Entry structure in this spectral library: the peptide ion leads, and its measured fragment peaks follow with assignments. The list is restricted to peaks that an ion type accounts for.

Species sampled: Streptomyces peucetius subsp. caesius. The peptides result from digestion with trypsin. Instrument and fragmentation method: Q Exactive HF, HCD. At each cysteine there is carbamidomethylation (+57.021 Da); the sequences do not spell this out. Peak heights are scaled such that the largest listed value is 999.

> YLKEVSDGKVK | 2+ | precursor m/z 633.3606
989.566,207 [y9]
861.465,302 [y8]
844.433,38 [y8-NH3]
843.457,120 [y8-H2O]
732.425,170 [y7]
546.319,42 [y5]
534.294,144 [b4]
516.279,40 [b4-H2O]
495.285,230 [y9 2+]
486.773,84 [y9-NH3 2+]
431.300,153 [y4]
374.276,30 [y3]
285.193,31 [internal-GKV]
277.154,44 [b2]
249.160,461 [a2]
246.181,100 [y2]
242.187,75 [internal-LK]
203.066,30 [internal-SD]
186.123,49 [internal-GK]
147.113,134 [y1]
136.076,487 [imm Y]
130.086,74 [y1-NH3]
129.102,999 [y1-H2O]
102.055,57 [imm E]
Confidence: 99%

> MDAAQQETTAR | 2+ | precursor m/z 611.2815
1090.509,325 [y10]
975.483,539 [y9]
904.446,509 [y8]
833.415,832 [y7]
816.383,328 [y7-NH3]
705.356,999 [y6]
688.335,208 [y6-NH3]
577.292,479 [y5]
448.252,387 [y4]
389.154,170 [b4]
347.204,207 [y3]
318.112,823 [b3]
258.109,229 [internal-QE]
247.074,931 [b2]
219.080,239 [a2]
175.119,282 [y1]
104.053,640 [imm M]
Confidence: 99%

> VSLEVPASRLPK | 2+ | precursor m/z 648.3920
996.580,77 [y9]
867.539,140 [y8]
768.474,999 [y7]
434.273,59 [y8 2+]
429.235,200 [b4]
411.221,71 [b4-H2O]
401.240,58 [a4]
384.739,51 [y7 2+]
330.166,165 [internal-SLE]
282.181,171 [b3-H2O]
244.167,39 [y2]
243.135,145 [internal-LE]
229.118,45 [internal-EV]
215.138,50 [internal-LE-CO]
201.123,104 [internal-SL]
197.129,94 [internal-VP]
187.108,83 [b2]
183.112,28 [internal-SL-H2O]
173.129,53 [internal-SL-CO]
169.133,112 [internal-VP-CO]
169.096,27 [b2-H2O]
159.113,34 [a2]
147.113,33 [y1]
129.102,87 [y1-H2O]
Confidence: 99%

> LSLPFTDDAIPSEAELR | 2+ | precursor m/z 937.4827
1560.763,161 [y14]
1463.708,80 [y13]
1316.636,274 [y12]
1215.587,157 [y11]
985.535,157 [y9]
914.493,141 [y8]
801.410,999 [y7]
784.378,23 [y7-NH3]
783.391,26 [y7-H2O]
780.878,51 [y14 2+]
771.874,53 [y14-H2O 2+]
732.354,33 [y13 2+]
704.360,26 [y6]
647.270,101 [internal-PFTDDA]
576.229,91 [internal-PFTDD]
488.284,54 [y4]
461.205,140 [internal-PFTD]
403.147,29 [internal-TDDA]
346.178,72 [internal-PFT]
328.167,33 [internal-PFT-H2O]
296.198,47 [b3-H2O]
288.203,109 [y2]
249.123,115 [internal-FT]
245.128,131 [internal-PF]
231.114,24 [internal-FT-H2O]
217.134,216 [internal-PF-CO]
201.124,46 [b2]
175.120,96 [y1]
173.130,22 [a2]
Confidence: 99%